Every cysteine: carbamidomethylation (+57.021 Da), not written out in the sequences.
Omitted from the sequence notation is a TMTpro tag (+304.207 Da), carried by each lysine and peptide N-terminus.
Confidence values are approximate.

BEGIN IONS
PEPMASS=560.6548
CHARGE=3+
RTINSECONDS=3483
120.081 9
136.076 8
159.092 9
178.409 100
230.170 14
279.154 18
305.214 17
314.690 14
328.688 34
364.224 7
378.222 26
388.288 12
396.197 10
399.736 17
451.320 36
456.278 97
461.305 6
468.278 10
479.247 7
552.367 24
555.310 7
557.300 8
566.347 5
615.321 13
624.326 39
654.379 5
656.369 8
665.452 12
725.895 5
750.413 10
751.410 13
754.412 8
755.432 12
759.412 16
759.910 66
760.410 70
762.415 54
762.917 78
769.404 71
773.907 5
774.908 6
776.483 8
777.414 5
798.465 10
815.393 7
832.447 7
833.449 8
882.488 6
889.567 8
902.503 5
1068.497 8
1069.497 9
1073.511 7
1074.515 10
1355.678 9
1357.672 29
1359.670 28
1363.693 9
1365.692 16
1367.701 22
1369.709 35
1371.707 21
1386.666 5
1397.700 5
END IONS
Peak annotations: 456.28 is y5++, 769.40 is b4, 451.32 is y1, 399.74 is y4++, 305.21 is cleaved tag, 798.47 is y4, 468.28 is b1, 136.08 is imm Y, 555.31 is b2, 882.49 is b5, 654.38 is b3
Potential peptides: {"YSVDIPLDK and a sodium ion in place of a proton (+21.982 Da), position not fixed by the fragments": "90%"}
From protein: Large ribosomal subunit protein eL27 (RPL27, P61353) | Organism: Homo sapiens

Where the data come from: The analysed material came from Homo sapiens. Conditions of this sample: strain: HCT116; material: cell lysate; extract: soluble fraction after 48-58 °C heat gradient; multiplexed treatments: water control, O-acetyl-ADP-ribose, ADP-ribose, nicotinamide, NAD, AMP (1 mM each). The proteins had been digested by trypsin. For these measurements the instrument was Orbitrap Fusion Lumos and fragmentation was done by HCD.